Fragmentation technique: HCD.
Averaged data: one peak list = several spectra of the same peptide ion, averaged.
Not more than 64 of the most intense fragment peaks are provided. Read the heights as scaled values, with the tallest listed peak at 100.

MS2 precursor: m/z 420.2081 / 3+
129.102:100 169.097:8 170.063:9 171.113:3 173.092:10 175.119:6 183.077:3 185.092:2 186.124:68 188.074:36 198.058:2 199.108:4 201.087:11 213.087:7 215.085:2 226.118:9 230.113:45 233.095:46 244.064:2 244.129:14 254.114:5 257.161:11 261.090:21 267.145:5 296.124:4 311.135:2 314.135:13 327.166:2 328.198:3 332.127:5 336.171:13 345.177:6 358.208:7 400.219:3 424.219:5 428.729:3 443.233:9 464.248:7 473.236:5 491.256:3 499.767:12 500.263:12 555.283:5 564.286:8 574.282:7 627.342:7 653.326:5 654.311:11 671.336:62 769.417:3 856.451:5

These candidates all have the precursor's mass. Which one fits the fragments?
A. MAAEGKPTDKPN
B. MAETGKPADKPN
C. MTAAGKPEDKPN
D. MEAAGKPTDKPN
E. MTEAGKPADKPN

Candidate D. Ion types: b and y; matched: 10 for A, 7 for B, 5 for C, 14 for D and 6 for E.

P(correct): 99%
What each peak is: 171.113 [internal PT-CO], 173.092 [internal EA-CO], 183.077 [internal EA-H2O], 186.124 [internal GK], 199.108 [internal PT], 201.087 [internal EA], 213.087 [y2-NH3], 230.113 [y2], 233.095 [a2], 244.129 [internal DK], 257.161 [internal AGK], 261.090 [b2], 296.124 [internal PTD-H2O], 314.135 [internal PTD], 327.166 [y6-H2O(2+)], 328.198 [internal AAGK], 332.127 [b3], 336.171 [y6(2+)], 345.177 [internal TDK], 358.208 [y3], 400.219 [y7(2+)], 428.729 [y8(2+)], 464.248 [y9(2+)], 473.236 [y4], 491.256 [y10-NH3(2+)], 499.767 [y10(2+)], 500.263 [y10(2+) isotope], 564.286 [y11(2+)], 574.282 [y5], 653.326 [y6-H2O], 654.311 [y6-NH3], 671.336 [y6], 856.451 [y8]